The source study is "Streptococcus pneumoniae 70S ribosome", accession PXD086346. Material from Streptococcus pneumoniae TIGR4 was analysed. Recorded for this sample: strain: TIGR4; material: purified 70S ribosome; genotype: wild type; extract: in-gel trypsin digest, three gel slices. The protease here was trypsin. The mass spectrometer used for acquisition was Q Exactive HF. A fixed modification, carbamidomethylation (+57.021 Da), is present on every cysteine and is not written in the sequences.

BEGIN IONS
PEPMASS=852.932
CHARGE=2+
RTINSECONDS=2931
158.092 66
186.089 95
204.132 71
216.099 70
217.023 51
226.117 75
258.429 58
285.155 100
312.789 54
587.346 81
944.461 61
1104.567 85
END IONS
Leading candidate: NAVTNTPQYEGGVGIGK 90%
Chemical formula: C73H117N21O26 | Theoretical neutral mass: 1703.8479 Da | Matched intensity: 74% | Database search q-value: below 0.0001 | Taxon: Streptococcus pneumoniae | Residues whose order the peaks leave open: N1-A2, T4-T6, P7-E10, G11-I15, G16-K17
Peak annotations: {"285.16": "b3", "186.09": "b2", "1104.57": "y11", "587.35": "y7", "226.12": "internal-PQ", "204.13": "y2", "216.10": "internal-TN", "158.09": "a2"}